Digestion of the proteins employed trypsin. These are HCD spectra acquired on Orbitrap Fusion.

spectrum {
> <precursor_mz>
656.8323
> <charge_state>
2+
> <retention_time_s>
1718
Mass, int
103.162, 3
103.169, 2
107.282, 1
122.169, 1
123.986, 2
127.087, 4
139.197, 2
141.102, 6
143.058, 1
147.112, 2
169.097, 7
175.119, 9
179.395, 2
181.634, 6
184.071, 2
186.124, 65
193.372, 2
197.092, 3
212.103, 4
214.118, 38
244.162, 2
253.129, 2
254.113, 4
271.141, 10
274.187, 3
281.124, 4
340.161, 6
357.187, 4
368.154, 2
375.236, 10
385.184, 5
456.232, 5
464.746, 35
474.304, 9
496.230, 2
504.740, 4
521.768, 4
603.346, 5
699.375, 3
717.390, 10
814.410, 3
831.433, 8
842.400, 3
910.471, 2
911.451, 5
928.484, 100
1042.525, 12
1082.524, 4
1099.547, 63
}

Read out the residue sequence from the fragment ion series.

Since the precursor at m/z 656.8323 has charge 2+, its neutral mass is 1311.650 Da.

y ions in order from the C-terminus, measured from water plus a proton (19.018):
y1 175.119: +156.101 = R
y2 274.187: +99.068 = V
y3 375.236: +101.049 = T
y4 474.304: +99.068 = V
y5 603.346: +129.042 = E
y6 717.390: +114.044 = N
y7 831.433: +114.043 = N
y8 928.484: +97.051 = P
y9 1042.525: +114.041 = N
y10 1099.547: +57.022 = G
The gap from the last y ion to the whole peptide (MH+) is 213.11, which corresponds to a gap, perhaps G + R, or N + V

The b series is read from the N-terminus and starts from a proton (1.007):
b2 214.118: +213.111 = a gap, perhaps G + R, or N + V
b3 271.141: +57.023 = G
b4 385.184: +114.043 = N

What the steps support is <213.111>GNPNNEVTVR; they leave the rest open.

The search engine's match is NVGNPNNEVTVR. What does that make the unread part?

NV weighs 213.111, for the gap of 213.111.
The peptide's calculated mass is 1311.653 Da.

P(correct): 0.99
What each peak is: 175.119 [y1], 186.124 [a2], 197.092 [b2-NH3], 212.103 [internal NP], 214.118 [b2], 253.129 [b3-H2O], 254.113 [b3-NH3], 271.141 [b3], 274.187 [y2], 357.187 [a4], 368.154 [b4-NH3], 375.236 [y3], 385.184 [b4], 456.232 [y8-NH3 2+], 464.746 [y8 2+], 474.304 [y4], 521.768 [y9 2+], 603.346 [y5], 699.375 [y6-H2O], 717.390 [y6], 814.410 [y7-NH3], 831.433 [y7], 910.471 [y8-H2O], 911.451 [y8-NH3], 928.484 [y8], 1042.525 [y9], 1082.524 [y10-NH3], 1099.547 [y10]